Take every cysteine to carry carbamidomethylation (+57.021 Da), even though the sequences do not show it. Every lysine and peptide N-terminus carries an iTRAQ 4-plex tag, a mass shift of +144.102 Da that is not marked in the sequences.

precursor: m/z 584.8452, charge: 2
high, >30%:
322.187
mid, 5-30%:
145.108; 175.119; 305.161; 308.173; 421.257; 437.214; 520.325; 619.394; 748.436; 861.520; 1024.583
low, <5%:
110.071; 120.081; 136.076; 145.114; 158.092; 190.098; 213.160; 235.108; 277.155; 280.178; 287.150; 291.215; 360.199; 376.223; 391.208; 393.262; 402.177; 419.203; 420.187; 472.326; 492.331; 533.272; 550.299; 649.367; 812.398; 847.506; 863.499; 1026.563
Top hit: YLVVLN(+0.98)FR
Match confidence: 0.99
Alternatives: none found
Elemental formula: C54[13C]3H89N12[15N]O13
Calculated mass: 1167.6774 Da
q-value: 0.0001
Taxon: Mus musculus
Residues whose order the peaks leave open: none
Interpreted peaks:
| m/z | ion |
|---|---|
| 120.081 | imm F |
| 136.076 | imm Y |
| 145.108 | whole tag |
| 158.092 | y_1-NH3 |
| 175.119 | y_1 |
| 213.160 | internal LV |
| 280.178 | a_1 |
| 305.161 | y_2-NH3 |
| 308.173 | b_1 |
| 322.187 | y_2 |
| 393.262 | a_2 |
| 419.203 | y_3-H2O |
| 420.187 | y_3-NH3 |
| 421.257 | b_2 |
| 437.214 | y_3 |
| 492.331 | a_3 |
| 520.325 | b_3 |
| 533.272 | y_4-NH3 |
| 550.299 | y_4 |
| 619.394 | b_4 |
| 649.367 | y_5 |
| 748.436 | y_6 |
| 847.506 | b_6 |
| 861.520 | y_7 |

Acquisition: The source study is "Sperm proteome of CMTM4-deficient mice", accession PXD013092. In terms of species, the sample is from Mus musculus. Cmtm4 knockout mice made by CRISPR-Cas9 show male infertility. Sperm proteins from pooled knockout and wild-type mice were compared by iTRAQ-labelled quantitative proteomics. Peptides were produced with trypsin as the protease. Instrument: Q Exactive.